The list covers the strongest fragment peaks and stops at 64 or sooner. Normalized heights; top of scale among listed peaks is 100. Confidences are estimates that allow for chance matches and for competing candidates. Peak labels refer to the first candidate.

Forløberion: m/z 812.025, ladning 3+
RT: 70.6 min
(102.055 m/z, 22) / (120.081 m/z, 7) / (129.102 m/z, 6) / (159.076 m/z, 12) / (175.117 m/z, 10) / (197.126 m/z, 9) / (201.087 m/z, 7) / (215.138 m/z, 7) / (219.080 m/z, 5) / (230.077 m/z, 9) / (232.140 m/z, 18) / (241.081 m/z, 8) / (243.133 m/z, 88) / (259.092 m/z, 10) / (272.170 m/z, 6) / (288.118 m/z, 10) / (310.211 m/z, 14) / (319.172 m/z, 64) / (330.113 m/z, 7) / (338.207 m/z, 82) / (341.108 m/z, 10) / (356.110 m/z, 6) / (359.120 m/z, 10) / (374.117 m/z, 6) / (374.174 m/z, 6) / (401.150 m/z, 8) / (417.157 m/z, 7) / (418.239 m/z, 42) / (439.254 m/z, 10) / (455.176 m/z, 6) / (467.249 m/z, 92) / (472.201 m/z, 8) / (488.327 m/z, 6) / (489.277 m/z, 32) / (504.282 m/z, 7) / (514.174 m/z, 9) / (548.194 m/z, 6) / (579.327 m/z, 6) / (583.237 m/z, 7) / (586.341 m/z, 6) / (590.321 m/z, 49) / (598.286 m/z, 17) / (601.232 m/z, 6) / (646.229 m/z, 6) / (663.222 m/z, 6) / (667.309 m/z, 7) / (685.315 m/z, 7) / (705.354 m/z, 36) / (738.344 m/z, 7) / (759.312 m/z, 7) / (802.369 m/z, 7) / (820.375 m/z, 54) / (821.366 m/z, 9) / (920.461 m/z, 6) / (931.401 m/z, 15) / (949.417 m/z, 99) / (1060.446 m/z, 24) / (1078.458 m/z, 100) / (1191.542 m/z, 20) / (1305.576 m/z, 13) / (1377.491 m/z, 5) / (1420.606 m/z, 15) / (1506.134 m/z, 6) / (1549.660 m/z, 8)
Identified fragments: y1 = 175.12, y2 = 232.14, y3 = 319.17, y4 = 418.24, y5 = 489.28, y6 = 590.32, y7 = 705.35, y8 = 820.38, y9 = 949.42, y10 = 1078.46, y11 = 1191.54, y12 = 1305.58, y13 = 1420.61, y14 = 1549.66, b3 = 338.21, b4 = 467.25, b5 = 598.29, b6 = 685.32, y8-H2O = 802.37, y9-H2O = 931.40, y10-H2O = 1060.45, b6-H2O = 667.31, b7-H2O = 738.34, a2 = 197.13, a3 = 310.21, a4 = 439.25, internal-SA = 159.08, internal-AE = 201.09, internal-LE-CO = 215.14, internal-MS = 219.08, internal-DN = 230.08, internal-EE-H2O = 241.08, internal-LE = 243.13, internal-EE = 259.09, internal-SAE = 288.12, internal-EDN-H2O = 341.11, internal-EED-H2O = 356.11, internal-EDN = 359.12, internal-EED = 374.12, internal-LEM = 374.17, internal-SAEE = 417.16, internal-EDNL = 472.20, imm E = 102.06, y8 isotope = 821.37
Candidates, best first:
#1 [Gln->pyro-Glu]-QILEMSAEEDNLEEDDTAVSGR - confident
Modifications: cyclisation to pyroglutamate on the N-terminus; Bonds covered: 18 of 21; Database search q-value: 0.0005; Stretches of unproven order: Q1-L3, A7-E8

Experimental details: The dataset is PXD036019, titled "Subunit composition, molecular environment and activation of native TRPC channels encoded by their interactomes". The study covers Mus musculus and Rattus norvegicus. The sample: material: brain plasma membrane-enriched fraction; genotype: TRPC1 knockout; treatment: affinity purification with anti-TRPC1 antibodies (1A+1B); extract: solubilised in ComplexioLyte CL-91. The digestion used trypsin.